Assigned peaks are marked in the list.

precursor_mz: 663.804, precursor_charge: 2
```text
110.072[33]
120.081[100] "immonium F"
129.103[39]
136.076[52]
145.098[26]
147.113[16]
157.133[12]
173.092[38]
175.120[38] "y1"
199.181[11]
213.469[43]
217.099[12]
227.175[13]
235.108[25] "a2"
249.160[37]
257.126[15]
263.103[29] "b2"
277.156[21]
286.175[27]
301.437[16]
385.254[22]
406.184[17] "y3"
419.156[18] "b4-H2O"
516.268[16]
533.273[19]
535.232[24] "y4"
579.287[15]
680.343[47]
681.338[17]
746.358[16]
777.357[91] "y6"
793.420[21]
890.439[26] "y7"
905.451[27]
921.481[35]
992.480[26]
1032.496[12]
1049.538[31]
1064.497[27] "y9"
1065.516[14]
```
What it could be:
1) FDSSILEEAC(+57.02)R	0.99
Elemental formula: C55H87N15O21S | Matched intensity: 35% | Backbone bonds with an ion: 6 of 10 | Order taken from the database: F1-D2, L6-E7, A9-C10

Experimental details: This sample is of Danio rerio origin. Sample details: material: gastrointestinal tract. Digest: trypsin. Which instrument and fragmentation? Q Exactive HF and HCD.